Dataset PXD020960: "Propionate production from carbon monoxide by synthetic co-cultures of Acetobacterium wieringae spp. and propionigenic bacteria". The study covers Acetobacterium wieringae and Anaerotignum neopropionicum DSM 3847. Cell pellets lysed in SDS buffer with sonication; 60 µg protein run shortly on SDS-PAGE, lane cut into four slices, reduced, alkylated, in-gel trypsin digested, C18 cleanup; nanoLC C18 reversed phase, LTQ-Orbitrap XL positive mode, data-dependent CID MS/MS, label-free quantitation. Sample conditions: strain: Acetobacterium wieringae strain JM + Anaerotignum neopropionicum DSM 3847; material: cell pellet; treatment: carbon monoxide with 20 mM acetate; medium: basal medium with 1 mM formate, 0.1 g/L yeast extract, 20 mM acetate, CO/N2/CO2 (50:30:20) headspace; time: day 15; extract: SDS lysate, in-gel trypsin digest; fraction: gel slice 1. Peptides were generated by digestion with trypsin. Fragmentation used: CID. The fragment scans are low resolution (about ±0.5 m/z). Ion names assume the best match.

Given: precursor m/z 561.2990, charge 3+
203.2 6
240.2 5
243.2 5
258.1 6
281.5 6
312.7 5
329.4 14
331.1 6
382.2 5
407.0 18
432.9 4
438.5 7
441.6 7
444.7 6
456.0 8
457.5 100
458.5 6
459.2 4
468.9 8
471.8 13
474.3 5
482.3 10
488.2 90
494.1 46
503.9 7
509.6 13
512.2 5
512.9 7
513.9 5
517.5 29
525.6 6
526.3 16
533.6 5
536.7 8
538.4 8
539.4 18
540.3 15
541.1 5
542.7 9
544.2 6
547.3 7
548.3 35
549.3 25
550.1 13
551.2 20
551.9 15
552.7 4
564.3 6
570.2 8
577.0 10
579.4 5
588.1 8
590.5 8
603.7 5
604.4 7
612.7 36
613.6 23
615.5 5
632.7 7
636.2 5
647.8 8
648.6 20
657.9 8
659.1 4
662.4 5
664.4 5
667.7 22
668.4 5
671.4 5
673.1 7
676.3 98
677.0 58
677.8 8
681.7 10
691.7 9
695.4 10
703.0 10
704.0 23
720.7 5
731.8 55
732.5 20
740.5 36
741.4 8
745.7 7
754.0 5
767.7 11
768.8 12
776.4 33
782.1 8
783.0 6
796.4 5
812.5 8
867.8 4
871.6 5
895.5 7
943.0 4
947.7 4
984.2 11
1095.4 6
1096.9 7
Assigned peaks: 203.2 b2 | 331.1 b3 | 407.0 y8^2+ | 457.5 y4 | 458.5 y4 iso1 | 459.2 b5 | 471.8 y9^2+ | 494.1 y15^3+ | 539.4 y11-H2O^2+ | 548.3 y11^2+ | 612.7 y12^2+ | 647.8 y13^2+ | 676.3 y14^2+ | 740.5 y15^2+ | 768.8 b16^2+ | 776.4 y16^2+ | 812.5 y8
Top hit: MAQGAKPGEGGQLPGRK
ID confidence: firm, 99%
Modifications: none
Precursor mass error: +1.3 ppm
Matched intensity: 35%
Bonds covered: 10 of 16
Precursor neutral mass: 1680.875 Da
Residues whose order the peaks leave open: P7-G8, G10-L13, P14-R16